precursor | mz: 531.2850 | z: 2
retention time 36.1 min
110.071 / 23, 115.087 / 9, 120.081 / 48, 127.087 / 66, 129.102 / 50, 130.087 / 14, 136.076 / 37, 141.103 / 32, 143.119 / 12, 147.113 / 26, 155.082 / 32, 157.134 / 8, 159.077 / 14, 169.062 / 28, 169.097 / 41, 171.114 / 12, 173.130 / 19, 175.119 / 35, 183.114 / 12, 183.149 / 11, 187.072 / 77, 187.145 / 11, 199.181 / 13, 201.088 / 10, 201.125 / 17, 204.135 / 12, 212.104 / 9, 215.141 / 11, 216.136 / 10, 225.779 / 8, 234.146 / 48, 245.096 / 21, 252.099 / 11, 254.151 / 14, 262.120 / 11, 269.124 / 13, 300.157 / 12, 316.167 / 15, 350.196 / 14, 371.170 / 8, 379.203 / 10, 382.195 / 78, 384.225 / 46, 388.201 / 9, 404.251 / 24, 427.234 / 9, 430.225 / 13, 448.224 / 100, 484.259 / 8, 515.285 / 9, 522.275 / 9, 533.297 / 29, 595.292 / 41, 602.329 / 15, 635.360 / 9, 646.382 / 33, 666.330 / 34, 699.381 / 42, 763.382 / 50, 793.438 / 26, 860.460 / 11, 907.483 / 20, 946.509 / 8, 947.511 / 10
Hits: {"GPNFIEGISK": "almost certain"}
Molecular formula: C48H76N12O15; Precursor mass error: +0.1 ppm; Intensity explained: 31%; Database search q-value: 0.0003; Neutral mass: 1060.555 Da; Order taken from the database: G1-P2, G7-I8
Annotation:
y1	147.113
y2	234.146
y4	404.251
y5	533.297
y6	646.382
y7	793.438
y8	907.483
b2	155.082
b3	269.124
y1-H2O	129.102
y1-NH3	130.087
y2-H2O	216.136
y5-H2O	515.285
b3-NH3	252.099
a2	127.087
parent-H2O 2+	522.275
immonium F	120.081
Likely also present: EGLPAFPM(ox)GK, charge 2, m/z 531.77; its peaks: b2 187.072, y2 204.135, b3 300.157, y4 448.224, y5 595.292, y6 666.330, y7 763.382

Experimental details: The digestion used trypsin. Fragmentation mode: HCD.